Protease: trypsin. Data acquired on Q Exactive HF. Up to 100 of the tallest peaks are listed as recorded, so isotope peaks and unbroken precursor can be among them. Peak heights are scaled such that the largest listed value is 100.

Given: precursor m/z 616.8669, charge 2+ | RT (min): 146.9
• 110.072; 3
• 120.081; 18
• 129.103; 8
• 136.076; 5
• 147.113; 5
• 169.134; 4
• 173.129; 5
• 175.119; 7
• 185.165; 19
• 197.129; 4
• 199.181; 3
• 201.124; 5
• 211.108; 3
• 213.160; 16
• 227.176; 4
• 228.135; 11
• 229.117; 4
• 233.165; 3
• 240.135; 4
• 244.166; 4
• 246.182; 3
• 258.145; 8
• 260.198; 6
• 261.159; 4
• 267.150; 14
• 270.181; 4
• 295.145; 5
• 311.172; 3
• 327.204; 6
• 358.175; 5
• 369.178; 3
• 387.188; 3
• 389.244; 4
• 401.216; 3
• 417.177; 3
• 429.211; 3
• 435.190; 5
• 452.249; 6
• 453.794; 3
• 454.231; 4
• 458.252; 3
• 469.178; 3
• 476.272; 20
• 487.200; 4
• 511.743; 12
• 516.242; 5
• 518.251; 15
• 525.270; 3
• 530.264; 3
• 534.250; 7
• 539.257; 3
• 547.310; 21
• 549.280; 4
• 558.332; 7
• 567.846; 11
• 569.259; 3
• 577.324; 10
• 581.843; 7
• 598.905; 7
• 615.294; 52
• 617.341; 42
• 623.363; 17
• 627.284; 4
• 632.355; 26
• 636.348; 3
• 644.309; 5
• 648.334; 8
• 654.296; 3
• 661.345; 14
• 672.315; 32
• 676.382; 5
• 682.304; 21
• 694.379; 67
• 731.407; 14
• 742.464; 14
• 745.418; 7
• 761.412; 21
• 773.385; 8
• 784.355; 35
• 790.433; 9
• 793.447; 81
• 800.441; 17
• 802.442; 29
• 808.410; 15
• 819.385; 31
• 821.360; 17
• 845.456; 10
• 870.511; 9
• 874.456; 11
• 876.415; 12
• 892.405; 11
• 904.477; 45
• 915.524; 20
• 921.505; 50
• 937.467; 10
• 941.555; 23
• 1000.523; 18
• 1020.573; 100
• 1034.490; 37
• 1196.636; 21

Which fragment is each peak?
imm. F = 120.08; y1-H2O+ = 129.10; y1+ = 147.11; a2+ = 185.17; b2+ = 213.16; y2+ = 260.20; internal VVQ = 327.20; y3+ = 389.24; internal FASE = 435.19; y8-H2O++ = 452.25; y4+ = 476.27; y5+ = 547.31; y6+ = 694.38; y7+ = 793.45; y8-NH3+ = 904.48; y8+ = 921.51; y9+ = 1020.57

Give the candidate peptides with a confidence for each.
IVVQVFASEIK
Confidence: confident, 99%
Competing matches: n/a

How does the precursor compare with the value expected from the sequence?
+1.3 ppm, based on a calculated m/z of 616.8661.

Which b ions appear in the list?
b2.

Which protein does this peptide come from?
SAG-related sequence SRS23 (TGRH88_031740, A0A7J6K8P8, Toxoplasma gondii), residues 143 to 153.